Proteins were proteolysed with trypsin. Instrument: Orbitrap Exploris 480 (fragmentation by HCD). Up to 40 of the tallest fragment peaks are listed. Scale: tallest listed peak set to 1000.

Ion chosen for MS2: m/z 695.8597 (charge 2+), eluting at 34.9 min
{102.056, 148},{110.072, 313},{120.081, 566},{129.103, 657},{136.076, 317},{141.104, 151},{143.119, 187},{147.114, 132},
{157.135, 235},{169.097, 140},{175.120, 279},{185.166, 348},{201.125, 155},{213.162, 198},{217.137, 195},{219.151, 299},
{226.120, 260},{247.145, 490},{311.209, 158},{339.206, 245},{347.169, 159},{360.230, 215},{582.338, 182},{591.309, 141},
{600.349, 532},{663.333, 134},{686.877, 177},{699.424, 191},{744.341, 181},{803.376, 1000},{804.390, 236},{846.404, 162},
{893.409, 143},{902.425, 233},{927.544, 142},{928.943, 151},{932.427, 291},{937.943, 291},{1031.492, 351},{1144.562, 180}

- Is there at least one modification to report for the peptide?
  No modification to report.

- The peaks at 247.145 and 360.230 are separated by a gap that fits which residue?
  The difference is 113.085, which corresponds to leucine or isoleucine (L/I), residue mass 113.084.

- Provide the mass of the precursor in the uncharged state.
  It comes to 1389.705 Da, via (m/z − 1.00728) × 2.

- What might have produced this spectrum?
  VFIVEPLMDGDR
Match confidence: high, 99%

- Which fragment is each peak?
  175.120 y1
347.169 y3
803.376 y7
932.427 y8
1031.492 y9
1144.562 y10
247.145 b2
360.230 b3
219.151 a2
102.056 E immonium
120.081 F immonium

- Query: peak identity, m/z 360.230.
  You are looking at b3 at m/z 360.230, which corresponds to the first 3 residues (VFI), charge 1+.

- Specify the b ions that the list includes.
  b2 and b3.